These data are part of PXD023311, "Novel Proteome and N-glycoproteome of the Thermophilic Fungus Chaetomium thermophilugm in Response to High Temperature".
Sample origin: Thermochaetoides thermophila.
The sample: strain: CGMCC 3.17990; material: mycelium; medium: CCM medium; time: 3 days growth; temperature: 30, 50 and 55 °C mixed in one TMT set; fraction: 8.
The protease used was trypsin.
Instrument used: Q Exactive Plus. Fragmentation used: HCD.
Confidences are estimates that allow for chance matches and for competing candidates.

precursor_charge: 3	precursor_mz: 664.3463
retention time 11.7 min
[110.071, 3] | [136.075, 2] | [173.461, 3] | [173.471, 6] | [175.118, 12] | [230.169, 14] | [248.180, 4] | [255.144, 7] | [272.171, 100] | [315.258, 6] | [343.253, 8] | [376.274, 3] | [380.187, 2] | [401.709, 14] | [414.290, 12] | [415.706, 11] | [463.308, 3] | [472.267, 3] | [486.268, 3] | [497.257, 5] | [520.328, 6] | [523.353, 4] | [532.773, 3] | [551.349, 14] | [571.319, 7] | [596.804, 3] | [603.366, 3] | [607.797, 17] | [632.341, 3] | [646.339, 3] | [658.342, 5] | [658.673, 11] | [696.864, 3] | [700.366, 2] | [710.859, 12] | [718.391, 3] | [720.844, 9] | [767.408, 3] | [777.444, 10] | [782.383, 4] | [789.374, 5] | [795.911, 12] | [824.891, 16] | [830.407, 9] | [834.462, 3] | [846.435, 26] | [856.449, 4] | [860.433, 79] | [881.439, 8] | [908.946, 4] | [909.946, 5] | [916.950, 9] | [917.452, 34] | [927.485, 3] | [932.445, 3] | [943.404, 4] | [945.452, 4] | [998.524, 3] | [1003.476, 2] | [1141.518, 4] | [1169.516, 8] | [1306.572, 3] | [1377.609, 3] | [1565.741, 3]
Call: unidentified
Measured neutral mass: 1990.017 Da